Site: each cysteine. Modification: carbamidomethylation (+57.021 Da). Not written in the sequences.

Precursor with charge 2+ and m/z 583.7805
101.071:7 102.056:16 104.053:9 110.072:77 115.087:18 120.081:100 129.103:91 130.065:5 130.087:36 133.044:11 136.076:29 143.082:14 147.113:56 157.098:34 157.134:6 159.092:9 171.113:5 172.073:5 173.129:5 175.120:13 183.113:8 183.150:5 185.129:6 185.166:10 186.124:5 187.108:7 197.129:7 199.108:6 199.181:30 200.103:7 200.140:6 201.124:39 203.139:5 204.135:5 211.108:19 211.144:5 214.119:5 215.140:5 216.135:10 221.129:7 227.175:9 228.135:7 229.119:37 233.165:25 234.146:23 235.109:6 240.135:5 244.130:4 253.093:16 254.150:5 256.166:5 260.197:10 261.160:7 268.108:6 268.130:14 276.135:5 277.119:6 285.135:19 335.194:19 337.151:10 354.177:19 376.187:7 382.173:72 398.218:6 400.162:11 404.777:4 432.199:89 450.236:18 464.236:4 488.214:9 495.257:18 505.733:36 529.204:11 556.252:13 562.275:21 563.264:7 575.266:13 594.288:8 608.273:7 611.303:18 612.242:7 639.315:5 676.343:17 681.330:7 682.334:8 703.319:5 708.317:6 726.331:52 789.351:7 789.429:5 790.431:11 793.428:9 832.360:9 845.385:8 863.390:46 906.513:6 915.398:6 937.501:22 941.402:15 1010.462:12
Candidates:
  (+43.01)-LFHDFETSK (prob. 90%)
Modifications: carbamylation on the N-terminus
Molecular formula: C53H75N13O17
Theoretical neutral mass: 1165.5404 Da
Precursor error: +5.2 ppm
Cleavages seen: 8 of 8
Protein: Major antigen-like (LOC116302485, A0A6P8ILG1)
Order not fixed by the main ion series: none
Explained peaks:
147.113 → y1 +K
234.146 → y2 +S
335.194 → y3 +T
464.236 → y4 +E
611.303 → y5 +F
726.331 → y6 +D
863.390 → y7 +H
432.199 → y7(2+)
1010.462 → y8 +F
505.733 → y8(2+)
157.098 → b1 +(+43.01)-L
556.252 → b4 +FHD
703.319 → b5 +F
832.360 → b6 +E
130.087 → y1-17
216.135 → y2-18
708.317 → y6-18
845.385 → y7-18
915.398 → b7-18
129.103 → a1
575.266 → p-17(2+)
253.093 → internal-HD
277.119 → internal-FE
285.135 → internal-FH
400.162 → internal-FHD
529.204 → internal-HDFE
102.056 → Imm-E
110.072 → Imm-H
120.081 → Imm-F

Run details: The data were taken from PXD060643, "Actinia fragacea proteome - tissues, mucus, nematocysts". Origin (species): Actinia fragacea. Conditions of this sample: extract: SDT buffer protein extract, trypsin digest. Peptides were produced with trypsin as the protease. The spectra come from Q Exactive HF, and fragmentation was by HCD.